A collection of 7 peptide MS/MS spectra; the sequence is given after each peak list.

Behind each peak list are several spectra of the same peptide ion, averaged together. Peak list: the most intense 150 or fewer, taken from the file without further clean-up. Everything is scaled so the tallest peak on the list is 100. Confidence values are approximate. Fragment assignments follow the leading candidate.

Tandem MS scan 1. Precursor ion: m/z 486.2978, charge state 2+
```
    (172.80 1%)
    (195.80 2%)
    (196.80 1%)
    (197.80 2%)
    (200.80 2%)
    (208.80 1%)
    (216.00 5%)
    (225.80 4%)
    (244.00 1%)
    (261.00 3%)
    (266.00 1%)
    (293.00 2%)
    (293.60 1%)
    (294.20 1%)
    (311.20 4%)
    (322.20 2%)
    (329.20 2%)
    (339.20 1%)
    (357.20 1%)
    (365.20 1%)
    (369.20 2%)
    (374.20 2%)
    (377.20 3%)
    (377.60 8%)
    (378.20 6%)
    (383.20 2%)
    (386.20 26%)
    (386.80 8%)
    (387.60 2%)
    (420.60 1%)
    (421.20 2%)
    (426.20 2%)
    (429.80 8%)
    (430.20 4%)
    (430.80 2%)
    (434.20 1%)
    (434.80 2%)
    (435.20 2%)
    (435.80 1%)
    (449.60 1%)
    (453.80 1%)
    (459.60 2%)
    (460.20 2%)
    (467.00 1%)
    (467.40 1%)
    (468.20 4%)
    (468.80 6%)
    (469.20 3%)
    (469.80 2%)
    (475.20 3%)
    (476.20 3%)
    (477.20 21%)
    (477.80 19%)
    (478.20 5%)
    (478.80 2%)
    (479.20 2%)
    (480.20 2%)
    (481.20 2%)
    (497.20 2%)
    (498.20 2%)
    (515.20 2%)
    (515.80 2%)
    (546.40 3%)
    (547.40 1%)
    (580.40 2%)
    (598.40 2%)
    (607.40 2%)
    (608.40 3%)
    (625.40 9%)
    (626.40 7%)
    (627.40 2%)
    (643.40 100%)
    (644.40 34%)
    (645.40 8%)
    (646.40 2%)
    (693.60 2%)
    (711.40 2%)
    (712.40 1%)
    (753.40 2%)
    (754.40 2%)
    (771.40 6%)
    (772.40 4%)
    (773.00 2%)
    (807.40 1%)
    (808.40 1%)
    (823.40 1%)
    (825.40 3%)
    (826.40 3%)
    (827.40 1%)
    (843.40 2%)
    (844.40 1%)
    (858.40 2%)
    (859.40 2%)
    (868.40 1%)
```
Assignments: y2+ 261.00, y3+ 374.20, y4+ 475.20, y5+ 546.40, y6+ 643.40, y7+ 771.40, y7++ 386.20, y8+ 858.40, b3+ 329.20, b5+ 497.20, b7+ 711.40, b8+ 825.40, y6-H2O+ 625.40, b3-H2O+ 311.20, y7-H2O++ or y7-NH3++ 377.60, precursor-H2O++ 477.20, y6+ iso1 644.40, y7+ iso1 772.40
ID: LSKPATLNK
Est. probability: 99%

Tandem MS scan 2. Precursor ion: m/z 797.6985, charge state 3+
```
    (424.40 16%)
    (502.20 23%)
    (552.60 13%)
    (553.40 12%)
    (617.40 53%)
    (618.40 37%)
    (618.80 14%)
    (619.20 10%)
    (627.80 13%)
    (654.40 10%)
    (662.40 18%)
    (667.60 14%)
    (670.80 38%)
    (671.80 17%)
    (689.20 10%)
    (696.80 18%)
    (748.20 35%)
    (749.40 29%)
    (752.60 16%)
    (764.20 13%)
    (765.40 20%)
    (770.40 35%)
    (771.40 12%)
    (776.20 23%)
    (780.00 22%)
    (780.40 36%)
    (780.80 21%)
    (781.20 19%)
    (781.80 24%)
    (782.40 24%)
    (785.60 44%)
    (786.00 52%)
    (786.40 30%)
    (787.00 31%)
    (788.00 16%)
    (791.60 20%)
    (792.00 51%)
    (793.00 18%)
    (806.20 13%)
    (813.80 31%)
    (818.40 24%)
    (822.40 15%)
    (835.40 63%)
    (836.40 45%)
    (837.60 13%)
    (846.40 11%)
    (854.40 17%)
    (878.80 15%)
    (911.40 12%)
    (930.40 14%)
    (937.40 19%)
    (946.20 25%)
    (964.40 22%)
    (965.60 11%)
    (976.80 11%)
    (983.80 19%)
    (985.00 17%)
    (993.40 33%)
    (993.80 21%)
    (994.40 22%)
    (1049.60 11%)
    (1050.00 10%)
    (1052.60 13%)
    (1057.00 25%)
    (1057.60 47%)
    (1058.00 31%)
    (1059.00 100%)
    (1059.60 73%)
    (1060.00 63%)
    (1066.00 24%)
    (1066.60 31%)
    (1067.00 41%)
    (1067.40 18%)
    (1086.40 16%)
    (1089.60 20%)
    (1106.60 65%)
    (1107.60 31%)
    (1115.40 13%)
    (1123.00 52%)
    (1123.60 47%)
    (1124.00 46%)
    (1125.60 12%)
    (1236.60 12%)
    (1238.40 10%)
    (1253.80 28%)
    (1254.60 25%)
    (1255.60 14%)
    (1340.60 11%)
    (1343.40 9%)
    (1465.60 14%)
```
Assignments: y4+ 502.20, y5+ 617.40, y6+ 748.20, y7+ 835.40, y8+ 964.40, y14++ 806.20, y18++ 1066.00, b3+ 424.40, b8+ 993.40, b9+ 1106.60, b11+ 1340.60, b11++ 670.80, b14++ 822.40, b18++ 1059.00, y7-NH3+ 818.40, b19++ or y19++ 1123.00, precursor-H2O+++ 792.00, y8+ iso1 965.60, b9+ iso1 1107.60
ID: FIYENNPDLFSSESMDNLQK
Est. probability: 99%

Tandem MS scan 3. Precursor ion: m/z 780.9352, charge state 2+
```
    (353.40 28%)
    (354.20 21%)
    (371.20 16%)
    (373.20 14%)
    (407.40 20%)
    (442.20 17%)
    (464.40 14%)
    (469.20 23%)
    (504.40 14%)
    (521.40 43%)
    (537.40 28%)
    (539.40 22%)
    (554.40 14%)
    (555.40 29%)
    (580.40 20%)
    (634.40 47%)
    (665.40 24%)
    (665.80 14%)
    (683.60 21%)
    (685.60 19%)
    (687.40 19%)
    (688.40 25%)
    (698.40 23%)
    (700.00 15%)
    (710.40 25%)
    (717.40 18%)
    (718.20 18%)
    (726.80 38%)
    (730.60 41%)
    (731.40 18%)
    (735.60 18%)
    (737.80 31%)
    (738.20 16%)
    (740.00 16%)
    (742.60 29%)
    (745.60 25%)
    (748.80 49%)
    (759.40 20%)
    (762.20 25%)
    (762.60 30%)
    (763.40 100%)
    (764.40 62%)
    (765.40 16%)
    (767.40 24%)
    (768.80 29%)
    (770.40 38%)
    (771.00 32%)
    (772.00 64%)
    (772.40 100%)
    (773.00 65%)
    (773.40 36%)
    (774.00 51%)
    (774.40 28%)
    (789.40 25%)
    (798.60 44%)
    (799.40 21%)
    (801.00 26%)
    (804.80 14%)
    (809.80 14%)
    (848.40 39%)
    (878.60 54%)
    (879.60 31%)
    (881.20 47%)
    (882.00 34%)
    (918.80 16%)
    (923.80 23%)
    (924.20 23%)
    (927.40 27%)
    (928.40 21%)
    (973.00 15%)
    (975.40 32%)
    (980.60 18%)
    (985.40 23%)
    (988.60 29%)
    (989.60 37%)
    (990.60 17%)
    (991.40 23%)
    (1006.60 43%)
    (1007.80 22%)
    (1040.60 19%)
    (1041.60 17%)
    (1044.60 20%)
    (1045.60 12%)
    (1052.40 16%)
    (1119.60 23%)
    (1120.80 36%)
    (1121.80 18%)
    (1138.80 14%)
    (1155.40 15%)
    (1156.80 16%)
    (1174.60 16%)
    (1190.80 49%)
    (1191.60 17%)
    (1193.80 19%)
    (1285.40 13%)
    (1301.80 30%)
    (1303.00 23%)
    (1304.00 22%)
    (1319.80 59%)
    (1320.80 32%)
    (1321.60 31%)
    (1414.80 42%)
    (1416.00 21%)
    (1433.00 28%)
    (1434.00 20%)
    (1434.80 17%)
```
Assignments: y3+ 407.40, y4+ 521.40, y5+ 634.40, y6+ 763.40, y7+ 878.60, y8+ 1006.60, y9+ 1119.60, y10+ 1190.80, y11+ 1319.80, y12+ 1433.00, b3+ 371.20, b4+ 442.20, b5+ 555.40, b6+ 683.60, b7+ 798.60, b8+ 927.40, b9+ 1040.60, b11+ 1301.80, b12+ 1414.80, y8-H2O+ 988.60, b3-H2O+ 353.40, b5-H2O+ 537.40, b6-H2O+ 665.40, precursor-H2O++ 772.40, y6+ iso1 764.40, b7+ iso1 799.40, y7+ iso1 879.60, b11+ iso1 1303.00, y11+ iso1 1320.80, b12+ iso1 1416.00, y12+ iso1 1434.00
ID: KIEALQDEINFLK
Est. probability: 99%
Protein: Glial fibrillary acidic protein (gfap, Q58EE9)
Position in protein: 201-213

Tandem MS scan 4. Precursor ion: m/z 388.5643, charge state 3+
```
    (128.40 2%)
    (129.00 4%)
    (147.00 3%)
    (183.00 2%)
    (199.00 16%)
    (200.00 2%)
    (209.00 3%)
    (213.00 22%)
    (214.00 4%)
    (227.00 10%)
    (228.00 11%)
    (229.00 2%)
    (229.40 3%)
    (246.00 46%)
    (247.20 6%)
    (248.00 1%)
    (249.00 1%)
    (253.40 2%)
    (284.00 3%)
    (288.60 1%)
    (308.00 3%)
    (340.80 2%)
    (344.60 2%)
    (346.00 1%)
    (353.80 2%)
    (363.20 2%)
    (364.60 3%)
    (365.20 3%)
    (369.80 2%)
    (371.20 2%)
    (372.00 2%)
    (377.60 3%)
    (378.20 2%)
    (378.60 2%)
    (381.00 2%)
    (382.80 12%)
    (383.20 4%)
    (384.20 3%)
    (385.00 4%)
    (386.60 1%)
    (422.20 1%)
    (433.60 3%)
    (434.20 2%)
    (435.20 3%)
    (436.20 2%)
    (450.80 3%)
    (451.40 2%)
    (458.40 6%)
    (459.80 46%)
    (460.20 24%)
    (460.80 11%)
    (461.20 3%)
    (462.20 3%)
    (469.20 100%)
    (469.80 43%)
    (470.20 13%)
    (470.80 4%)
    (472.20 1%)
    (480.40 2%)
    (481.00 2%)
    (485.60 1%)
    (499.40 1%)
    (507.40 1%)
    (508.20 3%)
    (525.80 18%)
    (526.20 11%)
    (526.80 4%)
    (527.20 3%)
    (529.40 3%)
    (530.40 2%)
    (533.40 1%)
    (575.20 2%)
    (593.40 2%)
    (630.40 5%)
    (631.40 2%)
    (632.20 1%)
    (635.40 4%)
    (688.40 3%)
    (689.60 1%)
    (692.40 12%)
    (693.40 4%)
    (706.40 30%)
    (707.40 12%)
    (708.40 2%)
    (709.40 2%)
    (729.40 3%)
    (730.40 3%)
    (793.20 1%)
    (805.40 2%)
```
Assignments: y1+ 147.00, y2+ 246.00, y4+ 458.40, y5+ 529.40, y6+ 630.40, y7+ 729.40, y9++ 469.20, y10++ 525.80, b2+ 227.00, b4+ 435.20, b6+ 635.40, b7+ 706.40, b9++ 459.80, a2+ 199.00, precursor-H2O+++ 382.80, y6+ iso1 631.40, b7+ iso1 707.40
ID: LLAHVTAPDVK
Est. probability: 99%

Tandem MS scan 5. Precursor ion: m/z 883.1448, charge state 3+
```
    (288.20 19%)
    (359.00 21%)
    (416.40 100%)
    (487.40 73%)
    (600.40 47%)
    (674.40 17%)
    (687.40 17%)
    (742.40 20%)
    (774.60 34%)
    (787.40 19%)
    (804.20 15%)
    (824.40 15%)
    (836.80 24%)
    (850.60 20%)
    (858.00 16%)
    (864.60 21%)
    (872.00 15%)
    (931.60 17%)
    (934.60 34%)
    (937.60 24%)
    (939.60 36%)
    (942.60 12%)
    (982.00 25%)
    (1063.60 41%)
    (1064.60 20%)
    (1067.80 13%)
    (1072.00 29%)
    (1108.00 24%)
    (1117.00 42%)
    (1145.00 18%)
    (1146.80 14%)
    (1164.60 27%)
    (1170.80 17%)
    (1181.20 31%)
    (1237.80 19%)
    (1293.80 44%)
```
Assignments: y2+ 288.20, y4+ 416.40, y5+ 487.40, y6+ 600.40, y7+ 687.40, y8+ 774.60, y12+ 1170.80, y15++ 742.40, b6+ 674.40, b7+ 787.40, b8+ 934.60, b9+ 1063.60, b10+ 1164.60, b11+ 1293.80, b15++ 824.40, b17++ 937.60, b21++ 1117.00, b22++ 1145.00, b16-H2O++ 872.00, b20-H2O++ or y11+ 1072.00, b9+ iso1 1064.60
ID: MVAC(+57.02)IVLFETEPSVALISSLAGALR
Est. probability: 99%

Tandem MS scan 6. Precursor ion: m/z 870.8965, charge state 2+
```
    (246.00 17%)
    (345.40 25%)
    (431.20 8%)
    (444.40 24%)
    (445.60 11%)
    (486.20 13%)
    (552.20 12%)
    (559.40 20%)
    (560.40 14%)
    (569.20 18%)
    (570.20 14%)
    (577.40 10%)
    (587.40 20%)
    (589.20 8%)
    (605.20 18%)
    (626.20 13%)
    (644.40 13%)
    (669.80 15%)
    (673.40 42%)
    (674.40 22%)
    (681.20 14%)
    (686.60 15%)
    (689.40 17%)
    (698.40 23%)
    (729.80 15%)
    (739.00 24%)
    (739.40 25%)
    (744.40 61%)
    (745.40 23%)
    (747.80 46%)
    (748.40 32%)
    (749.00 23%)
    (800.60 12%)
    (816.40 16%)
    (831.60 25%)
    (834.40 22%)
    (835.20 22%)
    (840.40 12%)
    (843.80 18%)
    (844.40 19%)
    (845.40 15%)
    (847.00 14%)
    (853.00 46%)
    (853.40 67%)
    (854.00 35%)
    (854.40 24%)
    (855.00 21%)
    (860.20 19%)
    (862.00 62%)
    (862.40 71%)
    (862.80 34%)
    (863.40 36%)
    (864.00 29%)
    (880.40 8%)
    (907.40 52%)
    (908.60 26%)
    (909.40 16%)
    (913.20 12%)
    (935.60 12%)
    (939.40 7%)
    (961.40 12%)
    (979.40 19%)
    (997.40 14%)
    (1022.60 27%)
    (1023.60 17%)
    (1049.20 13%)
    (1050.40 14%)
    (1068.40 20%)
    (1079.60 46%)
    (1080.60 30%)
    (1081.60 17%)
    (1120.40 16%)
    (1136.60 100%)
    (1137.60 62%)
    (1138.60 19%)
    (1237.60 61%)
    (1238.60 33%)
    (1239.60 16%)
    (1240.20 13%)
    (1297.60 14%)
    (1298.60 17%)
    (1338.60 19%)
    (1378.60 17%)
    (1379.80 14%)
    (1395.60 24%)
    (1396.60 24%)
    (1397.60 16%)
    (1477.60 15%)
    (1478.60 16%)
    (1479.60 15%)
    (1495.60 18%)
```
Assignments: y3+ 345.40, y4+ 444.40, y5+ 559.40, y6+ 673.40, y7+ 744.40, y8+ 907.40, y9+ 1022.60, y10+ 1079.60, y11+ 1136.60, y12+ 1237.60, y13+ 1338.60, y14+ 1395.60, y14++ 698.40, y15++ 747.80, b6+ 605.20, b9+ 834.40, b10+ 997.40, b11+ 1068.40, b13+ 1297.60, b14+ 1396.60, b15+ 1495.60, b5-H2O+ 486.20, b7-H2O+ 644.40, b9-H2O+ 816.40, b10-H2O+ 979.40, b11-H2O+ 1050.40, b14-H2O+ 1378.60, b15-NH3+ 1478.60, a6+ 577.40, precursor-H2O++ 862.00, y6+ iso1 674.40, y7+ iso1 745.40, y8+ iso1 908.60, y9+ iso1 1023.60, y10+ iso1 1080.60, y11+ iso1 1137.60, y12+ iso1 1238.60, b14+ iso1 1397.60, b15-NH3+ iso1 1479.60
ID: MDVGTTGGDYANDVVAR
Est. probability: 99%

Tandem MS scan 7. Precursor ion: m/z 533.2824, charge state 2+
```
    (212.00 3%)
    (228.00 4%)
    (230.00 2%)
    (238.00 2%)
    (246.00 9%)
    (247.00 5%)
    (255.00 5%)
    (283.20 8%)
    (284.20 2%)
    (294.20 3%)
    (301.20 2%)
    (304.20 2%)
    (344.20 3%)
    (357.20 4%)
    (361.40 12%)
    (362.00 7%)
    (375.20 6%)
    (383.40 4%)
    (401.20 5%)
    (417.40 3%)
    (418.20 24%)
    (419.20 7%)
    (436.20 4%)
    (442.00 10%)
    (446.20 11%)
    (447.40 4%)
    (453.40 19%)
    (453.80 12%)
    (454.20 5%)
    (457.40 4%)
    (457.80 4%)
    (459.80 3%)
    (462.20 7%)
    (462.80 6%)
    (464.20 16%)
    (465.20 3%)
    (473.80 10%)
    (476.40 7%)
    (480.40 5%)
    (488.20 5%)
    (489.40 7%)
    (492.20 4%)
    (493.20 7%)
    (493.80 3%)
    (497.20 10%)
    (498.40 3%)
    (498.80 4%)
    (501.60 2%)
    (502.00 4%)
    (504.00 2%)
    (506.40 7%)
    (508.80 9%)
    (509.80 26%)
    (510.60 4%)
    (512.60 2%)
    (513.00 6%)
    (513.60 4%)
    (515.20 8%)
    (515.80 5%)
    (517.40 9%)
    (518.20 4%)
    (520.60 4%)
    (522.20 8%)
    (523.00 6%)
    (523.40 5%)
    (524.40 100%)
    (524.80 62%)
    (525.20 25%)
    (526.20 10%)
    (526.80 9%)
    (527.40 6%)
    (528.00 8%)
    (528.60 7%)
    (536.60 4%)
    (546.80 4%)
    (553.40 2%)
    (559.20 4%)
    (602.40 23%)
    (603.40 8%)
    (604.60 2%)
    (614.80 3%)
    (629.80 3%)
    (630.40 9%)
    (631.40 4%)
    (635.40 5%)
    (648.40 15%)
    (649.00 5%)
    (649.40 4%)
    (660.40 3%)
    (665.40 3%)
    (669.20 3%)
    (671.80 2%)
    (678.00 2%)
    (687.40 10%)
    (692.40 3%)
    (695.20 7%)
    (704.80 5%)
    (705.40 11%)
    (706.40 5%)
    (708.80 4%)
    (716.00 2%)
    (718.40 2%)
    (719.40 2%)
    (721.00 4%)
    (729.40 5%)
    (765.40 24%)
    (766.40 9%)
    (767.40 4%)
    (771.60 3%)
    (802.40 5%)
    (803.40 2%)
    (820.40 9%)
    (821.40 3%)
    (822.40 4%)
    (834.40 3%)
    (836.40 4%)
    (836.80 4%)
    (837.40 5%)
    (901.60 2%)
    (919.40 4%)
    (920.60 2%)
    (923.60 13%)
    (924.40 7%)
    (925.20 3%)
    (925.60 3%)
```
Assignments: y4+ 418.20, y6+ 602.40, y7+ 765.40, y9+ 923.60, b4+ 301.20, b5+ 464.20, b7+ 648.40, b8+ 705.40, b9+ 820.40, b10+ 919.40, y4-NH3+ 401.20, b4-H2O+ 283.20, b5-H2O+ 446.20, b7-H2O+ 630.40, b8-H2O+ 687.40, b9-H2O+ 802.40, precursor-H2O++ 524.40, y4+ iso1 419.20, b5-H2O+ iso1 447.40, b5+ iso1 465.20, y6+ iso1 603.40, b7-H2O+ iso1 631.40, b8+ iso1 706.40, y7+ iso1 766.40, b9+ iso1 821.40, b10+ iso1 920.60, y9+ iso1 924.40
ID: AASAYAIGDVK
Est. probability: 99%

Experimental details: The sample material stems from Danio rerio. The peptide ions were fragmented by CID. MS2 resolution: low (0.5 m/z tolerance).